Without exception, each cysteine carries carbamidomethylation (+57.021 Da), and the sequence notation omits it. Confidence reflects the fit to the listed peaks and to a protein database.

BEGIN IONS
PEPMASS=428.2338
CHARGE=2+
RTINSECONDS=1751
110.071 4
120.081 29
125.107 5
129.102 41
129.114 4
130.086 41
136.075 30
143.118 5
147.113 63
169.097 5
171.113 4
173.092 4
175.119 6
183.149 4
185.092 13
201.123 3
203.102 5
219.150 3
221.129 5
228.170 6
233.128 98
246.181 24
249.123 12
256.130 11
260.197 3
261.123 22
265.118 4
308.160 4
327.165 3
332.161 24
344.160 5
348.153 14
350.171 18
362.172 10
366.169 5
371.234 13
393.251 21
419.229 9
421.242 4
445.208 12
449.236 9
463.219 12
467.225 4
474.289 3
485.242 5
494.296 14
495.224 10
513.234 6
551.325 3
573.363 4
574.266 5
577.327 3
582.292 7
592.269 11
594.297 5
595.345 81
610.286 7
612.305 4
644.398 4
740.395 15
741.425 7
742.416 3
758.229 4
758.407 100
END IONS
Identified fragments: {"120.081": "imm. F", "129.102": "y1-18", "130.086": "y1-17", "136.075": "imm. Y", "147.113": "y1", "185.092": "int. TT-18", "203.102": "int. TT", "221.129": "int. TF-28", "228.170": "y2-18", "233.128": "a2", "246.181": "y2", "249.123": "int. TF", "261.123": "b2", "265.118": "int. YT", "332.161": "int. TTF-18", "344.160": "b3-18", "350.171": "int. TTF", "362.172": "b3", "393.251": "y3", "419.229": "prec-18^2", "445.208": "b4-18", "449.236": "int. TTFV", "463.219": "b4", "494.296": "y4", "513.234": "int. YTTF", "582.292": "a5", "595.345": "y5", "610.286": "b5", "740.395": "y6-18", "758.407": "y6"}
Likeliest peptide: PYTTFVK
ID confidence: near certain
Monoisotopic mass: 854.4538 Da
Mass error: -0.9 ppm
Bond coverage: 6 of 6
Protein match: Cofilin-1 (Cfl1, P18760)
Neutral mass: 854.453 Da
Termini: one end was not made by the enzyme
Order not shown by the fragments: none

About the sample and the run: Species in the dataset: Homo sapiens and Mus musculus. Recorded for this sample: strain: C57BL/6; material: cerebellum; genotype: Sacs knockout; extract: whole tissue lysate (8 M urea); method: Orbitrap Exploris 480. The digestion used trypsin. Note that fragmentation was by HCD.